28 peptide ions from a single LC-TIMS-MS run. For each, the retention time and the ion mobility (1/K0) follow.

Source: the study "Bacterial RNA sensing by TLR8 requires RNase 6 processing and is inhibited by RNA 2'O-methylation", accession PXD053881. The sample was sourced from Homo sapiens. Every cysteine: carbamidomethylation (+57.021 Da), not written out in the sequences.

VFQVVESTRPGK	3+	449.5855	23.6	0.781
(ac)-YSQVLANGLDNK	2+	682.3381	57.5	0.973
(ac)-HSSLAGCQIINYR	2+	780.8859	49.7	1.023
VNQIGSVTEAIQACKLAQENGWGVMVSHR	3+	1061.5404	75.0	1.195
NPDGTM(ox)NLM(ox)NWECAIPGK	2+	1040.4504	66.2	1.173
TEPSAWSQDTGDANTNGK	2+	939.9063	22.9	1.085
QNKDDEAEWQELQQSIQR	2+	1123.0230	60.1	1.196
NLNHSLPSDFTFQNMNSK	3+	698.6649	59.9	0.882
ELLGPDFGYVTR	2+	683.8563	70.0	0.976
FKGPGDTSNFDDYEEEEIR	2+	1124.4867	52.2	1.184
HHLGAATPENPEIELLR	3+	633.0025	47.0	0.829
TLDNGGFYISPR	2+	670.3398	51.7	0.976
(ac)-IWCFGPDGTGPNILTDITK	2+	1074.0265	94.6	1.190
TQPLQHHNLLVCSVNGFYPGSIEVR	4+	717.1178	70.0	0.894
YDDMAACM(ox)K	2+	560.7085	9.9	0.869
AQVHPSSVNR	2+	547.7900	3.1	0.848
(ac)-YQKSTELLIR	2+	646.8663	49.8	0.962
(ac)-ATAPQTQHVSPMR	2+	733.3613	16.3	1.004
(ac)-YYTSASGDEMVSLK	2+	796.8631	64.6	1.032
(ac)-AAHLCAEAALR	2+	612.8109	27.4	0.930
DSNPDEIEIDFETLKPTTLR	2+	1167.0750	80.5	1.335
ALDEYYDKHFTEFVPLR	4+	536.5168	70.8	0.809
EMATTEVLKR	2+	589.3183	19.2	0.909
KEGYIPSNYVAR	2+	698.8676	27.8	0.966
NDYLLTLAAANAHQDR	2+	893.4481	59.7	1.189
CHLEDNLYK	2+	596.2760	18.5	0.921
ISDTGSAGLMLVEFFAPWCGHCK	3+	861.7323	92.1	1.050
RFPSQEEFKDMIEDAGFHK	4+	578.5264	70.7	0.853